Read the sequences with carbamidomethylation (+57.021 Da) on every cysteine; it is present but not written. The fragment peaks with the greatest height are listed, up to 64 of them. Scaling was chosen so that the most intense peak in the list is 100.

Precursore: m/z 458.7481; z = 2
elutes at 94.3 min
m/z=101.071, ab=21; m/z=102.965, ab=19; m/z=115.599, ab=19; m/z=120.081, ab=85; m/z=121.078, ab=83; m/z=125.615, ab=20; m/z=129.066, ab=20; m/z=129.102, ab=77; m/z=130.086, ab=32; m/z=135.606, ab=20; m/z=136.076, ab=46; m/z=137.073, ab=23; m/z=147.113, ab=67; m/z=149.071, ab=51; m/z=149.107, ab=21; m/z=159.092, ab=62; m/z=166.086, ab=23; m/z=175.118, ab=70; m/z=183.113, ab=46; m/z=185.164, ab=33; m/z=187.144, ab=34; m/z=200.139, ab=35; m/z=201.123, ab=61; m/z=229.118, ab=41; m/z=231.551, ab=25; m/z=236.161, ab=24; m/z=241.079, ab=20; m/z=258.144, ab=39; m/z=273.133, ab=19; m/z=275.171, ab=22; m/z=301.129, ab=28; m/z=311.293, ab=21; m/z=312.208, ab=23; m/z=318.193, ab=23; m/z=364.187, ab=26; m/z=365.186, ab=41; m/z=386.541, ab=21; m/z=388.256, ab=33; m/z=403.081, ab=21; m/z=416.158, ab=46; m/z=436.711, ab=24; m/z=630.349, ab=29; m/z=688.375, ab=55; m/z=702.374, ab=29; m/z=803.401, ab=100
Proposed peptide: LDNWLQK, 98%
Formula: C42H65N11O12; Mass error: +0.3 ppm; Species: Physcomitrium patens; Order not shown by the fragments: N3-W4
Marked peaks:
m/z=101.071, ab=21, ann=immonium Q; m/z=102.965, ab=19, ann=?; m/z=115.599, ab=19, ann=?; m/z=120.081, ab=85, ann=?; m/z=121.078, ab=83, ann=?; m/z=125.615, ab=20, ann=?; m/z=129.066, ab=20, ann=?; m/z=129.102, ab=77, ann=y1-H2O; m/z=130.086, ab=32, ann=y1-NH3; m/z=135.606, ab=20, ann=?; m/z=136.076, ab=46, ann=?; m/z=137.073, ab=23, ann=?; m/z=147.113, ab=67, ann=y1; m/z=149.071, ab=51, ann=?; m/z=149.107, ab=21, ann=?; m/z=159.092, ab=62, ann=immonium W; m/z=166.086, ab=23, ann=?; m/z=175.118, ab=70, ann=?; m/z=183.113, ab=46, ann=?; m/z=185.164, ab=33, ann=?; m/z=187.144, ab=34, ann=?; m/z=200.139, ab=35, ann=?; m/z=201.123, ab=61, ann=a2; m/z=229.118, ab=41, ann=b2; m/z=231.551, ab=25, ann=?; m/z=236.161, ab=24, ann=?; m/z=241.079, ab=20, ann=?; m/z=258.144, ab=39, ann=y2-NH3; m/z=273.133, ab=19, ann=?; m/z=275.171, ab=22, ann=y2; m/z=301.129, ab=28, ann=?; m/z=311.293, ab=21, ann=?; m/z=312.208, ab=23, ann=?; m/z=318.193, ab=23, ann=?; m/z=364.187, ab=26, ann=?; m/z=365.186, ab=41, ann=?; m/z=386.541, ab=21, ann=?; m/z=388.256, ab=33, ann=y3; m/z=403.081, ab=21, ann=?; m/z=416.158, ab=46, ann=int. DNW; m/z=436.711, ab=24, ann=?; m/z=630.349, ab=29, ann=?; m/z=688.375, ab=55, ann=y5; m/z=702.374, ab=29, ann=?; m/z=803.401, ab=100, ann=y6

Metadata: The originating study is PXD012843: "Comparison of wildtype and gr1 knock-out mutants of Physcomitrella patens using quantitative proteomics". Material from Physcomitrium patens was analysed. The study asks how loss of the plastid/mitochondrial glutathione reductase GR1 affects the moss proteome and redox balance. Wild-type background (redox sensor line) and gr1 knockout protonema were metabolically labelled with 15N and mixed, under low light or after 1 h of high light, with one label swap per light condition. Sample details: material: protonema; treatment: high light; time: 1 h; mixed genotypes: wild type background (plastid roGFP2 sensor line) and gr1 knockout. Digest: trypsin. Recorded with HCD fragmentation (instrument: Q Exactive).